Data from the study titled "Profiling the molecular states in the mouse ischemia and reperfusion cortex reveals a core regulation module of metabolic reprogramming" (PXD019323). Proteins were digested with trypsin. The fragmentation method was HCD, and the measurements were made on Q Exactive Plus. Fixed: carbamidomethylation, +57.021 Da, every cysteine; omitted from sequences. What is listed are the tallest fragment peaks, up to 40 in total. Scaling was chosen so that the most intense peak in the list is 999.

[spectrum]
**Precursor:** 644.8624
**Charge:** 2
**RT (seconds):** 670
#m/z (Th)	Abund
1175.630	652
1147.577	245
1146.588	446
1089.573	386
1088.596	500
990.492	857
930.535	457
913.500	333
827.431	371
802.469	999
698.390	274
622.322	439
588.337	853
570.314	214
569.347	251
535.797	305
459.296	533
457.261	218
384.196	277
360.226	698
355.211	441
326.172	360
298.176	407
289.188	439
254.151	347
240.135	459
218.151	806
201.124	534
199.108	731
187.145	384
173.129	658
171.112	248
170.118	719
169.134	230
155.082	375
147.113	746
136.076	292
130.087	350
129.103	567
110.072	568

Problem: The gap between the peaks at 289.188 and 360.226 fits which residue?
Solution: The interval measures 71.038 and matches alanine (A), residue mass 71.037.

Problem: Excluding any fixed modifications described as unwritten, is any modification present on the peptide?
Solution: Yes. Modification list: hydroxyisobutyrylation on K6.

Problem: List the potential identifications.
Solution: ISGTQK[+86.0368]EVAAAK
Reliability: strong
Other contenders: none in contention

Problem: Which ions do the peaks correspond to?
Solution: y1-H2O+ (129.103) | y1-NH3+ (130.087) | y1+ (147.113) | int VA (171.112) | a2+ (173.129) | b2+ (201.124) | y2+ (218.151) | b3-H2O+ (240.135) | y3+ (289.188) | y4+ (360.226) | y5+ (459.296) | y10-H2O++ (535.797) | y6+ (588.337) | y7+ (802.469) | y8-NH3+ (913.500) | y8+ (930.535) | y10+ (1088.596) | y11+ (1175.630)

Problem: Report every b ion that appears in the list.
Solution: b2.

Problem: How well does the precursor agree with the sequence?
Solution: The computed m/z is 644.8590; the error is therefore +5.3 ppm.

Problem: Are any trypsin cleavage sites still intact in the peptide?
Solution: Missed cleavages: none.